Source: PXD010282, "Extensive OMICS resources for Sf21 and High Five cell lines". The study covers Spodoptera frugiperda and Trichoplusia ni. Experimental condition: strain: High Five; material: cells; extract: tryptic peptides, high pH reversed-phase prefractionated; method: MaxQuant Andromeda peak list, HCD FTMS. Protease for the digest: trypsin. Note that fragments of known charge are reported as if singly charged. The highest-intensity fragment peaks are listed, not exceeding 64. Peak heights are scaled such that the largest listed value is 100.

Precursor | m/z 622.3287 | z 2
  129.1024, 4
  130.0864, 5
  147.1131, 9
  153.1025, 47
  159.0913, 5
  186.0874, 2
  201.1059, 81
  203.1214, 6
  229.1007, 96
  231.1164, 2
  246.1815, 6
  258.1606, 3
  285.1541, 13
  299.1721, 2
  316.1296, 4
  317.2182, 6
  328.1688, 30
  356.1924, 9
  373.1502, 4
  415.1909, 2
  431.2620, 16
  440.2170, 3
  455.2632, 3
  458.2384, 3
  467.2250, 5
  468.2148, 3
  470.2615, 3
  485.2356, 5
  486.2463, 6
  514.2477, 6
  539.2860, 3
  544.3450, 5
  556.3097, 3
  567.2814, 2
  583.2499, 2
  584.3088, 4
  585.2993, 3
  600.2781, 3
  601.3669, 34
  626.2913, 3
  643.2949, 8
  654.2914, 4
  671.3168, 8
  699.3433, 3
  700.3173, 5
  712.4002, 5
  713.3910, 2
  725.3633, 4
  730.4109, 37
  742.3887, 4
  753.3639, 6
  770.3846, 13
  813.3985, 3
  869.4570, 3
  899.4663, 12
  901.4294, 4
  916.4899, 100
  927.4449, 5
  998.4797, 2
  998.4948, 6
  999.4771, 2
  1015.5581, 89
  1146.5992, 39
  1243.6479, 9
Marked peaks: y8 = 916.4899, b2 = 229.1007, y9 = 1015.5581, a2 = 201.1059, y10 = 1146.5992, y7 = 730.4109, y6 = 601.3669, b3 = 328.1688, y4 = 431.2620, GLN internal = 285.1541, y8-NH3 = 899.4663, GLNA internal = 356.1924, y1 = 147.1131, p = 1243.6479, b5 = 643.2949, y3 = 317.2182, y2 = 246.1815, b4 = 514.2477, MV-CO internal = 203.1214, W immonium = 159.0913, b8 = 927.4449, y7-H2O = 712.4002, b6 = 700.3173, y5 = 544.3450, y1-NH3 = 130.0864, WEG internal = 373.1502, WE internal = 316.1296, y1-H2O = 129.1024, b7 = 813.3985, b9 M+1 = 999.4771, b9 = 998.4797, LNA internal = 299.1721, y7-NH3 = 713.3910, NA internal = 186.0874, MV internal = 231.1164
Rank 1: PMVWEGLNAVK
Match probability: 99%
Precursor error: -0.2 ppm
Explained intensity: 81%
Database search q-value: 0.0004
Observed mass: 1242.643 Da